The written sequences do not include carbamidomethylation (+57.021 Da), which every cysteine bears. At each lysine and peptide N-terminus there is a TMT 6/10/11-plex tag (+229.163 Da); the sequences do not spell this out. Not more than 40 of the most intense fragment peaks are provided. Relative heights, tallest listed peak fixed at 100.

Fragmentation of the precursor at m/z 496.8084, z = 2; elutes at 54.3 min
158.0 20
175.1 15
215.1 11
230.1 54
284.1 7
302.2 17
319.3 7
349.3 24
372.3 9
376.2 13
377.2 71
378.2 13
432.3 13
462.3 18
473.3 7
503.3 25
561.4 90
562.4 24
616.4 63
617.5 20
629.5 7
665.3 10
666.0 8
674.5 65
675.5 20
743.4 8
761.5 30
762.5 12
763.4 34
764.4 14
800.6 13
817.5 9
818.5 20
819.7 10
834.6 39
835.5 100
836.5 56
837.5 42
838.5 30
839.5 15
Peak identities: y1 at 175.1 | y3 at 319.3 | y4 at 432.3 | y5 at 503.3 | y6 at 616.4 | b1 at 377.2 | b3 at 561.4 | b4 at 674.5 | b5 at 761.5 | b6 at 818.5 | y1-NH3 at 158.0 | y2-NH3 at 215.1 | y3-NH3 at 302.2 | b2-NH3 at 473.3 | b5-H2O at 743.4 | b6-H2O at 800.6 | a1 at 349.3 | a2 at 462.3 | b1 13C at 378.2 | b3 13C at 562.4 | y6 13C at 617.5 | b4 13C at 675.5 | b5 13C at 762.5 | b6 13C at 819.7
Candidates, best first:
  FLALSGR [almost certain]
Elemental formula: C43[13C]4H78N11[15N]O11
Calculated monoisotopic mass: 991.6018 Da
Intensity explained: 58%
Cleavages seen: 6 of 6
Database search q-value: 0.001
From protein: 6,7-dimethyl-8-ribityllumazine synthase (PECAL_2P10300, A0A8J2SDS6)
Residues: 102-108
Organism: Pelagomonas calceolata

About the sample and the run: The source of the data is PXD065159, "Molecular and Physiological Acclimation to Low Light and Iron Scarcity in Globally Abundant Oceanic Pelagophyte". The sample was taken from Pelagomonas calceolata. The study examines how the marine pelagophyte Pelagomonas calceolata acclimates to combined iron and light limitation. Cultures grown at high or low light and iron replete, deplete, or iron-resupplied were sampled at day and night for TMT-labelled proteomics, pooled into five TMT 10-plex sets with internal reference channels and fractionated by high-pH chromatography. Sample details: strain: CCMP1756; material: cells; medium: Aquil synthetic seawater; mixed conditions: iron replete, deplete and resupply at high and low light, day and night, plus pooled reference; fraction: 3. Proteolytic enzyme: trypsin. Instrument and fragmentation method: LTQ Orbitrap Velos, CID. Fragments were measured at unit resolution, so match them within 0.5 m/z.